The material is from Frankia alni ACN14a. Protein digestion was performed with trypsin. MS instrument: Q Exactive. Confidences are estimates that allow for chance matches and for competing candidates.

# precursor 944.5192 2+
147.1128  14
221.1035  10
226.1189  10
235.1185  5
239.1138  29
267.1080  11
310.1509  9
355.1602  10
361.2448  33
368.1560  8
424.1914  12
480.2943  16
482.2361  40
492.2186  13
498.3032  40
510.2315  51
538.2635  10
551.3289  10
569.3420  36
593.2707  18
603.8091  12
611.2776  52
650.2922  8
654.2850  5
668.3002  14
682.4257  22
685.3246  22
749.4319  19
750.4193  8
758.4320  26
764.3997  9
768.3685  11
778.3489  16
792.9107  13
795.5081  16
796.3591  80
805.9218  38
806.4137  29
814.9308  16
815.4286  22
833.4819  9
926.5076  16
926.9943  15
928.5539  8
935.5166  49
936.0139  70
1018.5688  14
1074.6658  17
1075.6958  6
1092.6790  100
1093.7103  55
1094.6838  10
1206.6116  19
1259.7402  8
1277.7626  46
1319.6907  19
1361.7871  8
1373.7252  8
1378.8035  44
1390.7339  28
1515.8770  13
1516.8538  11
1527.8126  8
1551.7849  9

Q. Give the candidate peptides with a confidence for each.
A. AATEHTGQPTVILAHTIK (0.99)

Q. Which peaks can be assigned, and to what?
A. 147.1128 y(1), 221.1035 internal-HT-H2O, 226.1189 b(3)-H2O, 239.1138 internal-HT, 267.1080 internal-EH, 310.1509 internal-AHT, 355.1602 b(4)-H2O, 361.2448 y(3), 368.1560 internal-TEH, 424.1914 internal-HTGQ, 480.2943 y(4)-H2O, 482.2361 a(5), 492.2186 b(5)-H2O, 498.3032 y(4), 510.2315 b(5), 538.2635 b(11)-H2O++, 551.3289 y(5)-H2O, 569.3420 y(5), 593.2707 b(6)-H2O, 603.8091 b(12)++, 611.2776 b(6), 650.2922 b(7)-H2O, 668.3002 b(7), 682.4257 y(6), 749.4319 y(14)-H2O++, 758.4320 y(14)++, 764.3997 b(15)++, 768.3685 a(8), 778.3489 b(8)-H2O, 795.5081 y(7), 796.3591 b(8), 805.9218 b(16)-H2O++, 806.4137 b(16)-NH3++, 814.9308 b(16)++, 815.4286 b(16)++ iso1, 935.5166 precursor-H2O++, 936.0139 precursor-NH3++, 1074.6658 y(10)-H2O, 1092.6790 y(10), 1206.6116 b(12), 1259.7402 y(12)-H2O, 1277.7626 y(12), 1319.6907 b(13), 1361.7871 y(13)-NH3, 1378.8035 y(13), 1390.7339 b(14), 1515.8770 y(14)

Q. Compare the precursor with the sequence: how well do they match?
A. The error is +1.3 ppm, given a calculated m/z of 944.5180.

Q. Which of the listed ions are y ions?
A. y1, y3, y4, y5, y6, y7, y10, y12, y13 and y14.

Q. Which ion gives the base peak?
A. The ion at m/z 1092.6790 is y(10), corresponding to the last 10 residues (PTVILAHTIK), charge 1+.